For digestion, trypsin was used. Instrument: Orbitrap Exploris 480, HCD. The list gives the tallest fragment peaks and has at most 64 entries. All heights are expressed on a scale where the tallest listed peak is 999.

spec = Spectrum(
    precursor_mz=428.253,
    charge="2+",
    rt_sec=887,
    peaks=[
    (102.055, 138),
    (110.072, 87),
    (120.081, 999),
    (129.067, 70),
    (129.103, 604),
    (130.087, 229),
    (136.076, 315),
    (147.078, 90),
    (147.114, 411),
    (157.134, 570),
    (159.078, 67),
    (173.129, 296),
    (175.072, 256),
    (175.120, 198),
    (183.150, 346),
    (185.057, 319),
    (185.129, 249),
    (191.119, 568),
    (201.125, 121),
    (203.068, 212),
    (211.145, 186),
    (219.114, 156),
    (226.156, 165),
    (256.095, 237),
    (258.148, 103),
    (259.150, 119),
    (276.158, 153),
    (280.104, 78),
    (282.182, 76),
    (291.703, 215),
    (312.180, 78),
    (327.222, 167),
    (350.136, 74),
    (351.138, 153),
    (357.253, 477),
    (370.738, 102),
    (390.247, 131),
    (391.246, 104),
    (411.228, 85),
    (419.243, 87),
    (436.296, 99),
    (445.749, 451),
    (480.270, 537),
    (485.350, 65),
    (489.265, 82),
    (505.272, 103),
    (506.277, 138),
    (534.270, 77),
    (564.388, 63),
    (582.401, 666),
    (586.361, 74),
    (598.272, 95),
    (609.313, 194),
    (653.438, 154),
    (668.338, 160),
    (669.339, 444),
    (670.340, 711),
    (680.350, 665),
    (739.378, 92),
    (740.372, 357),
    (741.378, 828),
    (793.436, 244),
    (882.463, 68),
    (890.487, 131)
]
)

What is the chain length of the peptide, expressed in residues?
8 residues.

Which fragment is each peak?
147.114 is y1; 357.253 is y3; 485.350 is y4; 582.401 is y5; 291.703 is y5++; 653.438 is y6; 327.222 is y6++; 370.738 is y7++; 203.068 is b2; 129.103 is y1-H2O; 130.087 is y1-NH3; 185.057 is b2-H2O; 256.095 is b3-H2O; 175.072 is a2; 419.243 is precursor-H2O++; 436.296 is internal PKPI

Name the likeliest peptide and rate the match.
DSAPKPIK
Conf.: very high

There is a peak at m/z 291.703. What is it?
The signal at m/z 291.703 is annotated y5++: the last 5 residues (PKPIK), charge 2+.

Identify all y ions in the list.
y1, y3, y4, y5, y6 and y7.

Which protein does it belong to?
Large ribosomal subunit protein bL12 (rplL, A0A8S0WEH6), residues 94 to 101.